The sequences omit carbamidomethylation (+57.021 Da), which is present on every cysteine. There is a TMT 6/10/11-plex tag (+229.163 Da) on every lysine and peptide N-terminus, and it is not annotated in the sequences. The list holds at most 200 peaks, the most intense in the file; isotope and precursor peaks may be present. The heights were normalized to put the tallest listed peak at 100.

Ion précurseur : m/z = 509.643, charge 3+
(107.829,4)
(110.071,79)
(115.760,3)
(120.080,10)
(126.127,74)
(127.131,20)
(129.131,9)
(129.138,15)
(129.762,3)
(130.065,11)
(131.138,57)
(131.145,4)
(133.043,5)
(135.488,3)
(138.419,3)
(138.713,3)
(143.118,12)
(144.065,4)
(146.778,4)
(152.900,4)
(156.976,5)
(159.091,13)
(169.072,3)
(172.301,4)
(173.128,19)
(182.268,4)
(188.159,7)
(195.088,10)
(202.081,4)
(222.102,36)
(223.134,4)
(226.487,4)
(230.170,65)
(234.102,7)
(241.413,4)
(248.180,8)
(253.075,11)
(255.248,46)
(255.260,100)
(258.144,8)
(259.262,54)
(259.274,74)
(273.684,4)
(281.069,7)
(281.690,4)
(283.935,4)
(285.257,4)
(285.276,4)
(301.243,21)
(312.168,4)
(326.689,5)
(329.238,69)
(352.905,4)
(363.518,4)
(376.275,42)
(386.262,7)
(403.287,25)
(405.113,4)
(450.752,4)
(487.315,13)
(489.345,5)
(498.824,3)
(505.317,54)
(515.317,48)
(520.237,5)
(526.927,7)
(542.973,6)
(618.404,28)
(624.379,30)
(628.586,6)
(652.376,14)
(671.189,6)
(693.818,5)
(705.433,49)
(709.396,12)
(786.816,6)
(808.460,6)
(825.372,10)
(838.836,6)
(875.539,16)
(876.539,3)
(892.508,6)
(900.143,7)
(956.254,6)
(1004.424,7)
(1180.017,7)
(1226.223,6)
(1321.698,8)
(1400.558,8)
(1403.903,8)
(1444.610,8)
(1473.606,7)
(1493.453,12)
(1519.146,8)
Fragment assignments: 376.275 = y(1) +K, 505.317 = y(2) +E, 618.404 = y(3) +L, 705.433 = y(4) +S, 875.539 = y(6) +GL, 329.238 = b(1) +V, 515.317 = b(2) +W, 652.376 = b(3) +H, 326.689 = b(3)++, 709.396 = b(4) +G, 301.243 = a(1), 624.379 = a(3), 258.144 = int(GLS), 110.071 = immonium H, 159.091 = immonium W, 230.170 = whole tag, 126.127 = reporter ion, 127.131 = reporter ion, 129.131 = reporter ion, 129.138 = reporter ion, 131.138 = reporter ion, 131.145 = reporter ion, 876.539 = y(6) M+1
Plausible peptides:
- VWHGLSLEK: 0.99
Formula: C66[13C]8H117N15[15N]2O17
Matched intensity: 50%
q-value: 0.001
Residues whose order the peaks leave open: none

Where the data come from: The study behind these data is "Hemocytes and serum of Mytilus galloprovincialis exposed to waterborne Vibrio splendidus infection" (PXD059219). Organism: Mytilus galloprovincialis. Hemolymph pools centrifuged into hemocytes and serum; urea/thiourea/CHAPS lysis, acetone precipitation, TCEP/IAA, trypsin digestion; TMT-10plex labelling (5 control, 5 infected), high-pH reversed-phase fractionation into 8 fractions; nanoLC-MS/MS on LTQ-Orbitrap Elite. Sample conditions: run type: fraction series; material: hemocytes; tmt mix: 5 control and 5 Vibrio splendidus infected pools; fraction: high pH fraction 7. Digestion protease: trypsin. Mass spectrometer used: LTQ Orbitrap Elite.